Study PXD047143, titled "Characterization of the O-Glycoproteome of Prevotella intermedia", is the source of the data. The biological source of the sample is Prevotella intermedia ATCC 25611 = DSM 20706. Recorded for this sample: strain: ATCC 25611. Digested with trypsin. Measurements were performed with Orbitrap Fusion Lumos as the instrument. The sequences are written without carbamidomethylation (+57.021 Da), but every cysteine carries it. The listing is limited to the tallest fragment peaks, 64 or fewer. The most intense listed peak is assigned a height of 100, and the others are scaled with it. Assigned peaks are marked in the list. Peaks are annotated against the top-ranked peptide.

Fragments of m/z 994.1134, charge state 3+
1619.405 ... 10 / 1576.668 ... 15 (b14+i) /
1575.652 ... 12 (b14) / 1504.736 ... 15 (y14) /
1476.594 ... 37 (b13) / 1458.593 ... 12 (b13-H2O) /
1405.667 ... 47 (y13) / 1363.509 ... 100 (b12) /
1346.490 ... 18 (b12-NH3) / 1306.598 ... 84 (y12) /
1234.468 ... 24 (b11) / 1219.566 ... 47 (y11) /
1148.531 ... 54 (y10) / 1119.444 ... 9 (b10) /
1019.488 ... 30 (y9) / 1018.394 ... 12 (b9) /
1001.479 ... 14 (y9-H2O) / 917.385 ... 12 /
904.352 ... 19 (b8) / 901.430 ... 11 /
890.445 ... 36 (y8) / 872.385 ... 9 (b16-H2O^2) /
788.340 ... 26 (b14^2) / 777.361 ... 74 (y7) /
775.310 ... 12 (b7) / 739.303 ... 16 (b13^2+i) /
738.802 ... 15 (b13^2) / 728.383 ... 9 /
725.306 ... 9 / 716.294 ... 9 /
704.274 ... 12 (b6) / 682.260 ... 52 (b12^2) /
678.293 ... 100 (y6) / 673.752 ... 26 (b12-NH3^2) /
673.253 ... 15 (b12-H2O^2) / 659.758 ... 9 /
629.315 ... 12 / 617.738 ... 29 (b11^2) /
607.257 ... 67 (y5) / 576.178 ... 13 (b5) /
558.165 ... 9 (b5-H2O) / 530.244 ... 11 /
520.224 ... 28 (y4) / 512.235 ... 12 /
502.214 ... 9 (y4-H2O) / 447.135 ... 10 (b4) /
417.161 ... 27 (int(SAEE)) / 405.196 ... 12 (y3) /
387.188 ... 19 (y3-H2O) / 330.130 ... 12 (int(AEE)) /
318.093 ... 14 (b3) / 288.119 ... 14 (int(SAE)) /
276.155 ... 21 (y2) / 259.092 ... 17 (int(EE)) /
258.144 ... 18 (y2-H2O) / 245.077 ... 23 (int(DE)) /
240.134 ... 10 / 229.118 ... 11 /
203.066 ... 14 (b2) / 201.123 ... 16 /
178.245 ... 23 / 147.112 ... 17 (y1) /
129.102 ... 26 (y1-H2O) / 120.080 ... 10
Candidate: SDDEEKAENTDEIVVSAEEIVASDEEK - firm
Elemental formula: C121H194N30O57
Error: -0.7 ppm
Intensity explained: 89%
Bonds covered: 25 of 26
Precursor neutral mass: 2979.318 Da